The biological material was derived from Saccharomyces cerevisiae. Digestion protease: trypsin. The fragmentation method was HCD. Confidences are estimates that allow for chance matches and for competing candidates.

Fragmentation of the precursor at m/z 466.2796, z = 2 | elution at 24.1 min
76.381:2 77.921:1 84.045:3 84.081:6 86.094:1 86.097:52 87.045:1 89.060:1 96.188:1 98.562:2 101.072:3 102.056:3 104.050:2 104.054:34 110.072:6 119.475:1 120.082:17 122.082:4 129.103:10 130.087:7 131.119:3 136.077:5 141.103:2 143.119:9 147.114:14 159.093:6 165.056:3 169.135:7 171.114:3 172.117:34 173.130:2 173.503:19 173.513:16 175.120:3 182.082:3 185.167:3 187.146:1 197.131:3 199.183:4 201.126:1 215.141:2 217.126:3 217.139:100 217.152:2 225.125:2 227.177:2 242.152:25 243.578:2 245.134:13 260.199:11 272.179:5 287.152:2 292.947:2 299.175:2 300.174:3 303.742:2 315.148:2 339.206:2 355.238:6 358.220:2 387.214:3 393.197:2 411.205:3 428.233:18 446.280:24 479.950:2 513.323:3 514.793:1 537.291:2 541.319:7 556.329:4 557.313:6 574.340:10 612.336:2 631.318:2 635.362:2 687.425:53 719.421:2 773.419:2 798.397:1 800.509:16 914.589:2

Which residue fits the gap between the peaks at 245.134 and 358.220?
A gap of 113.086 fits leucine or isoleucine (L/I), residue mass 113.084.

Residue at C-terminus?
Lysine, i.e. K.

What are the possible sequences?
MILQWLK
Assignment confidence: 0.99

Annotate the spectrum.
147.114 [y1]; 260.199 [y2]; 446.280 [y3]; 574.340 [y4]; 687.425 [y5]; 800.509 [y6]; 245.134 [b2]; 358.220 [b3]; 129.103 [y1-H2O]; 130.087 [y1-NH3]; 556.329 [y4-H2O]; 557.313 [y4-NH3]; 217.139 [a2]; 199.183 [int IL-CO]; 227.177 [int IL]; 242.152 [int LQ]; 272.179 [int WL-CO]; 287.152 [int QW-CO]; 300.174 [int WL]; 315.148 [int QW]; 355.238 [int ILQ]; 428.233 [int LQW]; 541.319 [int ILQW]; 84.045 [Q-NH3 immonium]; 84.081 [K-NH3 immonium]; 86.097 [L/I immonium]; 101.072 [Q immonium]; 104.054 [M immonium]; 159.093 [W immonium]